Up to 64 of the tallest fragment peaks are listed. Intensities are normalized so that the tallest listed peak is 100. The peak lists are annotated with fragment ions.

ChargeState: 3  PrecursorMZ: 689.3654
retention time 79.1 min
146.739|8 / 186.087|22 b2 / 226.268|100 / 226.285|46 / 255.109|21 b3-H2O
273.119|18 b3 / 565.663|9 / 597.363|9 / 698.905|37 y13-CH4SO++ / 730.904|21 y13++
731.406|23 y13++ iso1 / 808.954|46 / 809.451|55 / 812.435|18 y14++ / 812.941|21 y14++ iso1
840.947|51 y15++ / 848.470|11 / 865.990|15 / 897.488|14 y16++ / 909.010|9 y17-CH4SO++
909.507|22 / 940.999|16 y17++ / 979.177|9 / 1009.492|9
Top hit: ANSLGYPVM[Oxidation]IRPSYVLGGR, probability 90%
Mass error: -1.7 ppm
Matched intensity: 44%
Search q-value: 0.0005
Order not fixed by the main ion series: A1-N2, P7-R19

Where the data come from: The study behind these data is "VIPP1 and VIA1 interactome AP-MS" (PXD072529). The study's record names Synechocystis sp. PCC 6803 and Chlamydomonas reinhardtii. Sample details: extract: co-immunoprecipitation eluate, in-gel trypsin digest. The digestion used trypsin. Which fragmentation method? HCD.